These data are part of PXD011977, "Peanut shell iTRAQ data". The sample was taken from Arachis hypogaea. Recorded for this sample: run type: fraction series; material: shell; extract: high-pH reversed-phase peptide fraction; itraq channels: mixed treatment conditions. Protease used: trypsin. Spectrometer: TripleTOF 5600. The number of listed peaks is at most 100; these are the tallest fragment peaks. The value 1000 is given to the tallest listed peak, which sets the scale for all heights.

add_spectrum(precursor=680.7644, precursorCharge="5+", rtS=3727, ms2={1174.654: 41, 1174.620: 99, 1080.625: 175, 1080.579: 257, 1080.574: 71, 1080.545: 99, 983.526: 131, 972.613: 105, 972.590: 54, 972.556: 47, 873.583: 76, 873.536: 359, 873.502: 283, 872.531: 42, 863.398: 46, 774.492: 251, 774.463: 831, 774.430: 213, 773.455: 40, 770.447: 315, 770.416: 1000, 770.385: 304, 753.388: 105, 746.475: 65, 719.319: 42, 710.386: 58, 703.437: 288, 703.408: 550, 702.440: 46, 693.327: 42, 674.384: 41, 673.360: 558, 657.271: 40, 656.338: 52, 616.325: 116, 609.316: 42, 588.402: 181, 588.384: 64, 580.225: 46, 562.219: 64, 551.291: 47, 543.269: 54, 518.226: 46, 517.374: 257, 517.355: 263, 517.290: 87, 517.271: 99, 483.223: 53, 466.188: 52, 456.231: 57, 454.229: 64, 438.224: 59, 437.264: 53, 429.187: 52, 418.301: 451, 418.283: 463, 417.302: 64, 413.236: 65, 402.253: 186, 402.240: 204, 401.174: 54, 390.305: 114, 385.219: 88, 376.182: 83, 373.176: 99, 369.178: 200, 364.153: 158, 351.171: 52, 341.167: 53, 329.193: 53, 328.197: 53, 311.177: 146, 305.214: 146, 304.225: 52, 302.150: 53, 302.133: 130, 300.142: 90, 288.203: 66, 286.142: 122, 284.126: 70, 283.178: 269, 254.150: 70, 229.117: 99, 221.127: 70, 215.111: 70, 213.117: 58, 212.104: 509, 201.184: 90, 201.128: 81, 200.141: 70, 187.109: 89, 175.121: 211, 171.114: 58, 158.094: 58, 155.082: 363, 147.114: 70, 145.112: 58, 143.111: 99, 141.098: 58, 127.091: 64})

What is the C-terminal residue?
R = arginine.

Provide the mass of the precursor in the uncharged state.
3398.786 Da, i.e. (m/z − 1.00728) × 5.

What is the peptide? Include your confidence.
[+304.2054]-IVADAVVSDVADTTFDLVALPGGVPGVDNLR [confident, 99%]

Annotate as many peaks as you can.
y1 = 175.121; y2 = 288.203; y3 = 402.240; y4 = 517.271; y6 = 673.360; y7 = 770.416; y10 = 983.526; y11 = 1080.579; b1 = 418.301; b2 = 517.374; b3 = 588.402; b4 = 703.437; b5 = 774.463; b6 = 873.536; b7 = 972.613; b9 = 1174.654; y1-NH3 = 158.094; y3-NH3 = 385.219; y6-NH3 = 656.338; y7-NH3 = 753.388; a1 = 390.305; a5 = 746.475; int. PGG = 212.104; int. GVP = 254.150; int. VSD-H2O = 284.126; int. VSD = 302.133; int. TFD = 364.153; int. PGVD = 369.178; int. PGVDN = 483.223; tag ion = 305.214